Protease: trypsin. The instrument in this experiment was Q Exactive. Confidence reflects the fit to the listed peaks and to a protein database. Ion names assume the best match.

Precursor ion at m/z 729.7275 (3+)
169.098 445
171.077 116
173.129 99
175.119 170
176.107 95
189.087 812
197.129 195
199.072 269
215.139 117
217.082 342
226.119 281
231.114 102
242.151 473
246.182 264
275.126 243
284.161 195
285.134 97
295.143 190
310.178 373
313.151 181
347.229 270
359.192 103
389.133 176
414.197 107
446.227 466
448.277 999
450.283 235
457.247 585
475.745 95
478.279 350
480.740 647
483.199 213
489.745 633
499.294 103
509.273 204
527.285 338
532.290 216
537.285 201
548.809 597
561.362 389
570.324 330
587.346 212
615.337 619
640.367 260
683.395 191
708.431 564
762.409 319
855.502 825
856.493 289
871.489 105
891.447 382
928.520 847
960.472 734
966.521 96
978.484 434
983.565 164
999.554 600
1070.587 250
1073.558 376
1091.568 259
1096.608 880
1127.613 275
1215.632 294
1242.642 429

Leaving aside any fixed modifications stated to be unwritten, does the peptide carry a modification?
None.

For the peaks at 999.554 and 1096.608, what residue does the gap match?
The distance between the peaks is 97.054, which fits the residue mass of proline (P), 97.053.

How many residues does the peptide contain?
20 residues long.

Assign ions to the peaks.
1096.608 [y(10)]; 928.520 [y(8)]; 189.087 [internal ST]; 960.472 [b(9)-18]; 480.740 [b(9)-18(2+)]; 489.745 [b(9)(2+)]; 615.337 [b(6)]; 999.554 [y(9)]; 548.809 [y(10)(2+)]; 457.247 [y(3)]; 242.151 [b(3)]; 446.227 [b(8)(2+)]; 169.098 [internal PA]; 978.484 [b(9)]; 891.447 [b(8)]; 1073.558 [b(10)-18]; 310.178 [y(2)]; 478.279 [b(5)]; 217.082 [internal ES]; 527.285 [internal PAGSTL]; 570.324 [y(4)]; 762.409 [b(7)]; 226.119 [internal PAG]; 199.072 [internal ES-18]; 1091.568 [b(10)]; 275.126 [internal HH]; 450.283 [a(5)]; 587.346 [a(6)]; 537.285 [b(10)-18(2+)]; 197.129 [internal TL-18]; 313.151 [internal PAGS]; 215.139 [internal TL]; 171.077 [internal ST-18]; 414.197 [internal PAGST]; 871.489 [y(7)]; 359.192 [internal GSTL]; 285.134 [internal HF]

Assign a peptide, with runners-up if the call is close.
AAVVHHFESLPAGSTLIFYK
Conf.: 0.99

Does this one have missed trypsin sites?
The peptide contains none.

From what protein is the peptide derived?
Torsin-1A-interacting protein 2 (Tor1aip2, Q8BYU6), residues 393 to 412.